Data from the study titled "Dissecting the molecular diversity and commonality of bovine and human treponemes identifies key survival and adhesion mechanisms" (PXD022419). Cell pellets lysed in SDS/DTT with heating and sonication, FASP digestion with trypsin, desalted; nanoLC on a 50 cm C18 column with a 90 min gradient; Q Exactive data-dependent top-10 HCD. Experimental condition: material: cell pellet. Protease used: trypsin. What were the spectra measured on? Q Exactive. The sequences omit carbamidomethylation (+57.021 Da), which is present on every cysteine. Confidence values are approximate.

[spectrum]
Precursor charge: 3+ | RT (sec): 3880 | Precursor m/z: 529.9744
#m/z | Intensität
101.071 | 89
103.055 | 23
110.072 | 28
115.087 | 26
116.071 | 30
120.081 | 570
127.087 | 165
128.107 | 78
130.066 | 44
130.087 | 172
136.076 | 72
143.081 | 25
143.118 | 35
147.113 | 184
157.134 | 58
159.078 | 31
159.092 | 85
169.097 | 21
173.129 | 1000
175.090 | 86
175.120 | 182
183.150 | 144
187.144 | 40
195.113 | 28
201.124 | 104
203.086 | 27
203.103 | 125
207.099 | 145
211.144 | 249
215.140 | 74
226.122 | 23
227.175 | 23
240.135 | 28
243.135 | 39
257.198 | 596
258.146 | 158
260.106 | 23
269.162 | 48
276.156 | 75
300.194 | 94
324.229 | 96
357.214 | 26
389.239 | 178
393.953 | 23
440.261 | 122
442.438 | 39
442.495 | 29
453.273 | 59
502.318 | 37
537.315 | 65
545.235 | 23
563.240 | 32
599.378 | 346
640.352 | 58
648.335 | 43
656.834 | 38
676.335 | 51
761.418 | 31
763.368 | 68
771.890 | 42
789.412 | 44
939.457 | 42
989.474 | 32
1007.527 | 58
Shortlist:
1) SISTMKDLLPLLEK (prob. 99%)
Modifications: none | Share of listed intensity explained: 39% | Precursor neutral mass: 1586.901 Da | Stretches of unproven order: S1-I2, S3-K6, P10-L11
Labelled peaks: 173.129 a2; 599.378 y5; 147.113 y1; 389.239 y3; 130.087 y1-NH3; 258.146 y2-H2O; 201.124 b2; 324.229 internal-LLP; 300.194 y5++; 276.156 y2; 763.368 b7; 453.273 internal-PLLE; 648.335 b6; 357.214 internal-KDL